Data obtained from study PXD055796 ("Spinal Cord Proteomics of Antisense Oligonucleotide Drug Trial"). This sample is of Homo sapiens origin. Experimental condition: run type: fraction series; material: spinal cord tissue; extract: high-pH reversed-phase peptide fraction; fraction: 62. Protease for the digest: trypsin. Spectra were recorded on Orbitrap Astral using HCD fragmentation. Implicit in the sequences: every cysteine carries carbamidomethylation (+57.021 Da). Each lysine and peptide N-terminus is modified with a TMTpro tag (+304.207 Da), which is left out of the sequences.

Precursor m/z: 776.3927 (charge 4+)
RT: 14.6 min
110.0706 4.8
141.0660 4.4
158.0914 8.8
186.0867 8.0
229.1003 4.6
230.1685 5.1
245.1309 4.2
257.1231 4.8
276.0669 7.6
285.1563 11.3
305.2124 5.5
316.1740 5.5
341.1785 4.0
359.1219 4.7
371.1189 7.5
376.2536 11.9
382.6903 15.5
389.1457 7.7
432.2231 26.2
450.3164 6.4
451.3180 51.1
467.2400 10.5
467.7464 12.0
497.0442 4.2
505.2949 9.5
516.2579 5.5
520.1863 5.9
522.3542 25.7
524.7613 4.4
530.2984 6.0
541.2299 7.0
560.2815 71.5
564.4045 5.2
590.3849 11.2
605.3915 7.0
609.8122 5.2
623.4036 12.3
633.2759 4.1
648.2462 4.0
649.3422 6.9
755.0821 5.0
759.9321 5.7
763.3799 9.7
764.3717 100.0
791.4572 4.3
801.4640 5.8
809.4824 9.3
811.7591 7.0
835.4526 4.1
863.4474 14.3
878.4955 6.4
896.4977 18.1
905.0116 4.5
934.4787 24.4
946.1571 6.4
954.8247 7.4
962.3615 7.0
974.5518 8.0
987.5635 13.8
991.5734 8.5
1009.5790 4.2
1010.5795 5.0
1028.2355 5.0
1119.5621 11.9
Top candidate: AEGSDVANAVLDGADCIMLSGETAK (0.99)
PTMs: only the fixed ones
Molecular formula: C117[13C]14H218N30[15N]4O47S2
Calculated monoisotopic mass: 3101.5506 Da
Explained intensity: 56%
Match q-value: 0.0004
Protein: Pyruvate kinase PKM (PKM, P14618)
Location: 343-367
Species: Homo sapiens
Observed mass: 3101.542 Da
Assignments:
  158.09 int AN-CO
  186.09 int AN
  245.13 int IM
  257.12 int ANA
  276.07 int DC
  285.16 int VAN
  305.21 cleaved tag
  359.12 int DGAD
  376.25 b1
  389.15 int DCI
  451.32 y1
  505.29 b2
  520.19 int DCIM
  522.35 y2
  605.39 y3-H2O
  623.40 y3
  649.34 b4
  764.37 b5
  791.46 y5-H2O
  809.48 y5
  835.45 a6
  863.45 b6
  878.50 y6-H2O
  896.50 y6
  934.48 b7
  991.57 y7-H2O
  1009.58 y7
  1010.58 y7 iso1
  1119.56 b9